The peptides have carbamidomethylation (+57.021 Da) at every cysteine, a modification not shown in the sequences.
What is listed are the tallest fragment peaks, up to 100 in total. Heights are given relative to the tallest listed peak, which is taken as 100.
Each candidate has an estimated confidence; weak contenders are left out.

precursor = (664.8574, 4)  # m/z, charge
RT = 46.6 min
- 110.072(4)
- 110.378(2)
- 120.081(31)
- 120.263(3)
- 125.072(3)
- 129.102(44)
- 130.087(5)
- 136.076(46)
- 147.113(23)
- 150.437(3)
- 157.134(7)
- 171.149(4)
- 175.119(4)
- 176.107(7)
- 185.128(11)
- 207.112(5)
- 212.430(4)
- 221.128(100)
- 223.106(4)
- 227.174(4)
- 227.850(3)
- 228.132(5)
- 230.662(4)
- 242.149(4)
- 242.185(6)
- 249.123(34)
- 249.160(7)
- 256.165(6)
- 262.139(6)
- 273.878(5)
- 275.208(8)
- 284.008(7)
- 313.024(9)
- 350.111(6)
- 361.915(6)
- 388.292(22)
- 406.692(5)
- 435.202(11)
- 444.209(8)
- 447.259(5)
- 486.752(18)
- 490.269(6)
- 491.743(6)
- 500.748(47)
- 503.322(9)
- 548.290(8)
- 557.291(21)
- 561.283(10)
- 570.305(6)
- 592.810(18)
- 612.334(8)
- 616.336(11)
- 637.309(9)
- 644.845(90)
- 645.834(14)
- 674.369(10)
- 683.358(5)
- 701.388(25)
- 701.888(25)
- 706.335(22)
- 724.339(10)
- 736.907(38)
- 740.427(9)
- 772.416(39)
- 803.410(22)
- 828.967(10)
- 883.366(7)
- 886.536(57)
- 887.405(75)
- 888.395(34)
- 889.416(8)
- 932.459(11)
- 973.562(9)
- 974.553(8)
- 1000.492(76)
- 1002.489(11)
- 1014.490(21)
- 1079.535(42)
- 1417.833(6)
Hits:
1) M(ox)RYVASYLLAALGGNSSPSAKDIKK, almost certain
Monoisotopic mass: 2655.4054 Da
Neutral mass: 2655.400 Da
Peak assignments: 129.102 (y1-18), 130.087 (y1-17), 136.076 (immonium Y), 147.113 (y1), 157.134 (int. LA-28), 185.128 (int. LA), 227.174 (int. LL), 242.149 (int. ALG), 242.185 (int. IK), 256.165 (int. LAA), 275.208 (y2), 388.292 (y3), 435.202 (b7-18^2), 444.209 (b7^2), 491.743 (b8-18^2), 500.748 (b8^2), 503.322 (y4), 548.290 (b9-18^2), 557.291 (b9^2), 592.810 (b10^2), 612.334 (int. PSAKDI), 616.336 (y12^2), 637.309 (b5), 644.845 (y13^2), 701.388 (y14^2), 701.888 (y14^2 iso1), 706.335 (b6-18), 724.339 (b6), 736.907 (y15^2), 828.967 (y17^2), 886.536 (y8), 887.405 (b7), 973.562 (y9), 1000.492 (b8)

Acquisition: Sample organism: Homo sapiens. The protease here was trypsin. Fragmented using HCD.